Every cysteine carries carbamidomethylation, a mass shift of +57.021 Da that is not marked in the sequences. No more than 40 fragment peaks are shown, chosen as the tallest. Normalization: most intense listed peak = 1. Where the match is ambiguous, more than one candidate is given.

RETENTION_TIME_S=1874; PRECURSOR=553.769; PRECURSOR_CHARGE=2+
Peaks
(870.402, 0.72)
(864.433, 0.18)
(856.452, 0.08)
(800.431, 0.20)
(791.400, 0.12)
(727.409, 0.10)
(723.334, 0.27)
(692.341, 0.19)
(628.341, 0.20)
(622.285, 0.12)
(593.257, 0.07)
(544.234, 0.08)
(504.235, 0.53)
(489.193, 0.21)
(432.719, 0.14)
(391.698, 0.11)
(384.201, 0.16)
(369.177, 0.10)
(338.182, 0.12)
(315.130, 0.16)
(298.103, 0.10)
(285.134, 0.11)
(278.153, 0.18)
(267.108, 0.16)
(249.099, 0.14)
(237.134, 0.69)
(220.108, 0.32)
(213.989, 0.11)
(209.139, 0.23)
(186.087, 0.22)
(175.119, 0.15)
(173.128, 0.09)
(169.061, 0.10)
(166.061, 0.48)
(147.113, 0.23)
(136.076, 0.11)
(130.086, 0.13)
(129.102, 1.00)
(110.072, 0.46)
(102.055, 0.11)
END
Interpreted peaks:
- y1-H2O, 129.102
- y7, 870.402
- b2, 237.134
- y8²⁺, 504.235
- immonium H, 110.072
- y6, 723.334
- y1, 147.113
- a2, 209.139
- y2, 278.153
- b3, 384.201
- y1-NH3, 130.086
- y5, 622.285
- int(HF), 285.134
- immonium E, 102.055
Proposed sequence: VHFTSQEMK
ID confidence: very strong, 99%
Modifications: none
Chemical formula: C48H75N13O15S
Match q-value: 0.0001
Source protein: tRNA pseudouridine synthase Pus10 (Pus10, Q9D3U0)
Residues: 364-372
Taxon: Mus musculus
Observed mass: 1105.523 Da

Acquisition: The sample derives from Mus musculus. Conditions of this sample: strain: mHippoE-2; material: hippocampal cell line lysate; extract: RNA pulldown, streptavidin-agarose, biotin elution. Enzyme used for proteolysis: trypsin. Recorded on Q Exactive HF.